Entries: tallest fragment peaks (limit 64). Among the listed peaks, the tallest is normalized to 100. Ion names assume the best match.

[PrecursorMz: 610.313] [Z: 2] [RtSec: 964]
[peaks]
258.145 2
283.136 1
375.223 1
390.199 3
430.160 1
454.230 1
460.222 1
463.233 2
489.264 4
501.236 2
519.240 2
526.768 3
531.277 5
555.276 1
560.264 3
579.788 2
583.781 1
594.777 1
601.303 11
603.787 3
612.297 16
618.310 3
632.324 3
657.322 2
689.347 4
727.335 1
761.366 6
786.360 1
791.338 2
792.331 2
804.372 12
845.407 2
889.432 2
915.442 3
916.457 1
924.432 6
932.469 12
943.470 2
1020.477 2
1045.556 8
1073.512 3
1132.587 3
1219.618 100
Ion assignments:
y3 +VEK	375.22
y5 +GG	489.26
y6 +E	618.31
y7 +A	689.35
y8 +D	804.37
y9 +K	932.47
y10 +L	1045.56
y11 +S	1132.59
b5	531.28
b9	845.41
b11 +VE	1073.51
y2-H2O	258.15
y8-H2O	786.36
y9-NH3	915.44
precursor-H2O++	601.30
precursor	1219.62
Putative IDs:
  SSLKDAEGGVEK [99%]
Molecular formula: C50H86N14O21
Calculated monoisotopic mass: 1218.6092 Da
Share of listed intensity explained: 70%
Cleavages seen: 9 of 11
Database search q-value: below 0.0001
Source protein: TraB superfamily protein (CCNA_02312, A0A0H3CA42)
Residues: 198-209
Organism: Caulobacter vibrioides
Observed mass: 1218.611 Da
Order not shown by the fragments: V10-E11

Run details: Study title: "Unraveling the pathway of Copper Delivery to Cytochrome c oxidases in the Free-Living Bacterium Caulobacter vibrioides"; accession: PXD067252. The sample material stems from Caulobacter vibrioides NA1000. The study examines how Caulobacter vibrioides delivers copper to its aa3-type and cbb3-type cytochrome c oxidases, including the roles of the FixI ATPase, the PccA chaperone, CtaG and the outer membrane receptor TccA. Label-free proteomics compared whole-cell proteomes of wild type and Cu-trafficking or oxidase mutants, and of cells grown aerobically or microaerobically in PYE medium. Sample conditions: strain: NA1000; material: whole cells. The protease used was trypsin. Analysis was carried out on timsTOF Pro.